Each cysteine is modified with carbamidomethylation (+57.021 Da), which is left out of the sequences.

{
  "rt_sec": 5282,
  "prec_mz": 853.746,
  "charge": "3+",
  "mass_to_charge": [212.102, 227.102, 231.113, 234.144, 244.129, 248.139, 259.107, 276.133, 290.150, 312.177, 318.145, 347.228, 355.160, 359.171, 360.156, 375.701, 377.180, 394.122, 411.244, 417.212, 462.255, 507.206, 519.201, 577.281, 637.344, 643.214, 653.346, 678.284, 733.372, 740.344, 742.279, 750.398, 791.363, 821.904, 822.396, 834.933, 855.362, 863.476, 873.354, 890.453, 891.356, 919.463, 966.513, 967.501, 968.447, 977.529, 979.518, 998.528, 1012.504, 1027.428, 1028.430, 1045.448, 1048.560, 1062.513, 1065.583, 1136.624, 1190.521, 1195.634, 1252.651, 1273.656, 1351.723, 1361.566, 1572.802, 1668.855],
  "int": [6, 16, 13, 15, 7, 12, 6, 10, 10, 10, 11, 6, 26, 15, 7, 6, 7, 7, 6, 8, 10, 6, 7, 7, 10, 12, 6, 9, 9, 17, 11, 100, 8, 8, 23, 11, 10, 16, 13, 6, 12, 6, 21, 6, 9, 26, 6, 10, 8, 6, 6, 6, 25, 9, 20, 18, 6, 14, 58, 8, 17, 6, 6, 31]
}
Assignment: QFTCPEQPGYVGFANLPNQVHR
Chance of being right: 99%
Also possible: none close
Modifications: only the fixed ones
Formula: C114H167N33O33S
Calculated monoisotopic mass: 2558.2125 Da
Intensity explained: 61%
Backbone bonds with an ion: 14 of 21
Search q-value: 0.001
Cleavage: one end was not made by the enzyme
Stretches of unproven order: Q1-F2, C4-Q7, P8-G9, N18-Q19, H21-R22
Peak annotations: 750.398 = y6, 1252.651 = y11, 1668.855 = y15, 355.160 = PEQ internal, 977.529 = y8, 1048.560 = y9, 1351.723 = y12, 863.476 = y7, 227.102 = PE internal, 359.171 = b3-18, 1195.634 = y10, 873.354 = b7-18, 891.356 = b7, 248.139 = a2, 318.145 = PGY internal, 834.933 = y15^2, 276.133 = b2, 312.177 = y2, 733.372 = y6-17, 417.212 = PGYV internal, 360.156 = b3-17, 377.180 = b3, 519.201 = b4-18, 212.102 = PN internal, 375.701 = y6^2, 259.107 = b2-17, 1045.448 = b9, 411.244 = y3, 890.453 = y16-17^2, 653.346 = y5, 1027.428 = b9-18, 1028.430 = b9-18 isotope

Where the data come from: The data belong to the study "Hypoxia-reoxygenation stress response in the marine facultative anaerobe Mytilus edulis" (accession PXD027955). Organism of origin: Mytilus edulis. Sample details: material: digestive gland mitochondria; extract: phosphoprotein enrichment; treatment: normoxic control. The proteins had been digested by trypsin. Instrument of acquisition: Q Exactive.